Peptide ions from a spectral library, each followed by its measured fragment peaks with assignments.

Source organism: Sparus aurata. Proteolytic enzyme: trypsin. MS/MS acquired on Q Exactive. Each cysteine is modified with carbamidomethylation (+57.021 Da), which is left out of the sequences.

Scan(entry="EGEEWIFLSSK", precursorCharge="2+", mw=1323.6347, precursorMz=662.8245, peaks=[
    (101.071, 250),
    (102.055, 778, "a1"),
    (110.071, 255),
    (120.080, 508, "imm(F)"),
    (129.065, 86),
    (129.102, 510, "y1-H2O"),
    (130.049, 237),
    (130.064, 182),
    (130.086, 268, "y1-NH3"),
    (136.075, 560),
    (141.065, 118),
    (147.112, 454, "y1"),
    (157.133, 255),
    (159.076, 139, "a2"),
    (159.091, 653, "imm(W)"),
    (169.060, 331, "b2-H2O"),
    (173.128, 136, "int LS-CO"),
    (175.118, 155),
    (183.148, 74),
    (185.127, 181),
    (185.164, 81),
    (187.070, 275, "b2"),
    (187.085, 88),
    (197.127, 75),
    (200.143, 95),
    (201.122, 237, "int LS"),
    (215.138, 132),
    (226.117, 140),
    (229.117, 87),
    (233.163, 100, "int IF-CO"),
    (234.143, 281, "y2"),
    (235.143, 73),
    (241.080, 345, "int EE-H2O"),
    (243.133, 85),
    (255.147, 213),
    (259.091, 132, "int EE"),
    (261.158, 158, "int IF"),
    (262.150, 150),
    (270.107, 177),
    (272.174, 348, "int WI-CO"),
    (296.104, 92),
    (298.102, 416, "b3-H2O"),
    (298.117, 79, "int EW-H2O"),
    (300.169, 108, "int WI"),
    (316.112, 158, "b3"),
    (316.127, 110, "int EW"),
    (321.175, 743, "y3"),
    (409.131, 126),
    (427.141, 253, "b4-H2O"),
    (434.258, 454, "y4"),
    (447.237, 75, "int WIF"),
    (562.300, 80),
    (567.216, 93),
    (581.326, 1000, "y5"),
    (585.226, 116),
    (595.211, 75),
    (613.221, 262, "b5-H2O"),
    (694.409, 739, "y6"),
    (800.446, 72),
    (842.919, 75),
    (880.488, 455, "y7"),
    (915.503, 80),
    (1009.526, 233, "y8"),
    (1138.559, 114)
])
Match confidence: confident, 99%

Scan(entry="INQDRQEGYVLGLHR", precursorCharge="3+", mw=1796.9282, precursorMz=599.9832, peaks=[
    (127.086, 92),
    (129.102, 544),
    (130.086, 212),
    (136.075, 1000, "imm(Y)"),
    (141.101, 99),
    (143.117, 285),
    (147.112, 363),
    (171.112, 475),
    (173.127, 144),
    (175.118, 469, "y1"),
    (181.059, 113),
    (183.076, 112),
    (183.112, 108),
    (185.164, 131),
    (187.107, 113),
    (187.143, 141),
    (197.127, 140),
    (199.106, 172),
    (199.179, 356),
    (200.101, 129),
    (200.138, 147, "a2"),
    (201.122, 110),
    (215.138, 327),
    (227.174, 198),
    (228.133, 187, "b2"),
    (230.112, 97),
    (233.127, 140, "y4-NH3²⁺"),
    (234.143, 126),
    (235.142, 111),
    (243.132, 193),
    (294.179, 116),
    (479.267, 130),
    (482.280, 583, "y4"),
    (509.269, 108),
    (538.757, 94),
    (539.255, 114),
    (549.283, 138),
    (549.782, 151),
    (595.363, 668, "y5"),
    (658.376, 165),
    (694.431, 242, "y6"),
    (701.416, 125),
    (709.380, 119),
    (755.397, 107),
    (777.395, 108, "y13-NH3²⁺"),
    (785.902, 346, "y13²⁺"),
    (790.417, 107),
    (829.470, 155),
    (834.410, 120, "y14-NH3²⁺"),
    (837.439, 311),
    (842.923, 421, "y14²⁺"),
    (857.489, 100, "y7"),
    (861.401, 97),
    (884.439, 94),
    (914.516, 100, "y8"),
    (941.434, 171, "b8"),
    (958.514, 161),
    (972.471, 215),
    (974.482, 131),
    (1000.502, 244),
    (1028.566, 140),
    (1076.508, 90, "a9"),
    (1104.496, 171, "b9"),
    (1203.568, 113, "b10")
])
Match confidence: confident, 99%